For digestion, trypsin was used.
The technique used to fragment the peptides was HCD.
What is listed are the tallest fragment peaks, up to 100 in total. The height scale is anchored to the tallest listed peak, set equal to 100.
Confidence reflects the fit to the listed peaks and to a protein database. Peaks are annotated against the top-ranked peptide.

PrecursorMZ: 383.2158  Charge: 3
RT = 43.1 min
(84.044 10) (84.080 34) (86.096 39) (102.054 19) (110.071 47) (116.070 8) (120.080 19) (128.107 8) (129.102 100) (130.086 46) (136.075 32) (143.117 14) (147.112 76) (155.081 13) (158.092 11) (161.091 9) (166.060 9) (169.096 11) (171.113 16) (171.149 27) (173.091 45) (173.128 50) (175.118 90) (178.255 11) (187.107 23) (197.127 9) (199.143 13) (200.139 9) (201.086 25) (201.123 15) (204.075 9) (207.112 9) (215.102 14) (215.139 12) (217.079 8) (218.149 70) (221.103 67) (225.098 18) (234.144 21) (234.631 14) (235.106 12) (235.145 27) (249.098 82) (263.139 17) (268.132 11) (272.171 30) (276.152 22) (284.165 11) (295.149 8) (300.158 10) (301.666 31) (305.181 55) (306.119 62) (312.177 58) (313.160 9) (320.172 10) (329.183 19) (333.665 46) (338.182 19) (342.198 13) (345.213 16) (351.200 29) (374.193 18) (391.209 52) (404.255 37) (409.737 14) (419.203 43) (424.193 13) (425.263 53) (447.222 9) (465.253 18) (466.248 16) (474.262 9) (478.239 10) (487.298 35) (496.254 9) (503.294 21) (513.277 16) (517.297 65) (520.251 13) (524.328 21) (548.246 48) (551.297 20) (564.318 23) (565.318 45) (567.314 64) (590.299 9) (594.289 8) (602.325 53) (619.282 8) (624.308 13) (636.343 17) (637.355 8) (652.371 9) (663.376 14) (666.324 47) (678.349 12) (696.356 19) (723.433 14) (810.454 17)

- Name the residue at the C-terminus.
  It is arginine (R).

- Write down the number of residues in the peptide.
  Its length is 10 residues.

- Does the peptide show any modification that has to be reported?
  None to report.

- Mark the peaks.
  84.044 imm. Q-NH3, 86.096 imm. L/I, 110.071 imm. H, 158.092 y1-NH3, 173.128 a2, 175.118 y1, 201.123 b2, 295.149 y2-NH3, 312.177 y2, 320.172 b3-H2O, 338.182 b3, 424.193 int HSAQ, 425.263 y3, 465.253 y8-H2O(2+), 474.262 y8(2+), 478.239 b5-H2O, 496.254 b5, 524.328 y4, 624.308 b6, 723.433 y6, 810.454 y7

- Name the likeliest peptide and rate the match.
  SIHSAQVIHR
Confidence: 99%